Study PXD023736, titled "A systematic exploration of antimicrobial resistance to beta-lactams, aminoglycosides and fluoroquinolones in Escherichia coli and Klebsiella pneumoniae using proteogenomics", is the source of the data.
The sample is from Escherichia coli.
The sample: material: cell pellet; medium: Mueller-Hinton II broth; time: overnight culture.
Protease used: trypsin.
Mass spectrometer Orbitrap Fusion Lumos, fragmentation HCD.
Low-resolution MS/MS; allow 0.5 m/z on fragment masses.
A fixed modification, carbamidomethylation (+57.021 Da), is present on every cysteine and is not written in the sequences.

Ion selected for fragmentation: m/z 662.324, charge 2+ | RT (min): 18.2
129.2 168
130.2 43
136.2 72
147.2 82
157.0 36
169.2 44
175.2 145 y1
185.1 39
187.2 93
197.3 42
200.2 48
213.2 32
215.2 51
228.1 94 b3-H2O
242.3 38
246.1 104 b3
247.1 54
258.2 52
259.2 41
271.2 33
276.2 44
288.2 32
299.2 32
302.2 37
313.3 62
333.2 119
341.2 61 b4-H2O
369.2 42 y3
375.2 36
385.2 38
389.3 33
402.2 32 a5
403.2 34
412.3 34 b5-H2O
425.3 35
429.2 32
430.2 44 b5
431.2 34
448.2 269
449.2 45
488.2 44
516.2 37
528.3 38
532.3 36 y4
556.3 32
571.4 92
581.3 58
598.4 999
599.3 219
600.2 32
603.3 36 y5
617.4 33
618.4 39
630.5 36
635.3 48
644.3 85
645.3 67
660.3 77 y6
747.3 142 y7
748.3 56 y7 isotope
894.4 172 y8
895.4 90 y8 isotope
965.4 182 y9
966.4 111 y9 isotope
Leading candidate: SGTIAFSGAYHGR, 99%
Chemical formula: C58H86N18O18 | Matched intensity: 28% | Residues whose order the peaks leave open: S1-T3, H11-G12